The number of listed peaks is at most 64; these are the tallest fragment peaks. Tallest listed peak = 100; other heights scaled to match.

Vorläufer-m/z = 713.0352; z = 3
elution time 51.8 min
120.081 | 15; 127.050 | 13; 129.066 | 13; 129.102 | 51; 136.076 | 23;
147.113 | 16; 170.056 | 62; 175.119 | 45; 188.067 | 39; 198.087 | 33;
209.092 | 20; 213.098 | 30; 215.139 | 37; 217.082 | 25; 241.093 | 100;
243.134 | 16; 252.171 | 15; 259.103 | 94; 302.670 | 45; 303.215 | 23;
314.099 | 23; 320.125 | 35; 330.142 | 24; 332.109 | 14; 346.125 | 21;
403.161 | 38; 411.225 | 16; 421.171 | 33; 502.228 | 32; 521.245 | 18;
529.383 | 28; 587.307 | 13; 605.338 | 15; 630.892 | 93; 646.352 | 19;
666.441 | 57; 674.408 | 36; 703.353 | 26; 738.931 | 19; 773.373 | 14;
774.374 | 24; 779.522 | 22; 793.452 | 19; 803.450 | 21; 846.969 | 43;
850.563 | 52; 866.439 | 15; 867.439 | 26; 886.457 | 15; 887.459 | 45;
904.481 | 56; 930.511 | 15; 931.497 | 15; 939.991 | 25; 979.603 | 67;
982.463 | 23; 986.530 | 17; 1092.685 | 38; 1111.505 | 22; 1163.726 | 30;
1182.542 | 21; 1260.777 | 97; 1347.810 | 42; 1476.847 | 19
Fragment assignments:
147.113: y1 +K
303.215: y2 +R
529.383: y4 +LL
666.441: y5 +H
779.522: y6 +I
850.563: y7 +A
979.603: y8 +E
1092.685: y9 +I
1163.726: y10 +A
1260.777: y11 +P
630.892: y11^2
1347.810: y12 +S
674.408: y12^2
1476.847: y13 +E
738.931: y13^2
803.450: y14^2 +E
846.969: y15^2 +S
904.481: y16^2 +D
939.991: y17^2 +A
188.067: b2 +(carb)-GS
259.103: b3 +A
330.142: b4 +A
129.102: y1-H2O
170.056: b2-H2O
241.093: b3-H2O
215.139: internal IE-CO
217.082: internal SE
243.134: internal IE
314.099: internal DSE-H2O
332.109: internal DSE
346.125: internal SEE
411.225: internal PAIE
Putative IDs:
1. (carb)-GSAADSEESPAIEAIHLLRK (very high, 99%)
Mods: carbamylation on the N-terminus | Chemical formula: C90H149N27O33 | Precursor mass error: +1.2 ppm | Cleavages seen: 17 of 19 | Protein match: Delta-aminolevulinic acid dehydratase (ALAD, P13716) | Observed mass: 2136.084 Da

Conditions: In terms of species, the sample is from Homo sapiens. Experimental condition: clinical group: histologically normal; time: fetal; material: testis; extract: basic reversed-phase peptide fractionation; method: basic reversed-phase fractionation, LTQ Orbitrap Elite; fraction: 05. The digest was prepared with trypsin. Spectra were acquired by HCD fragmentation.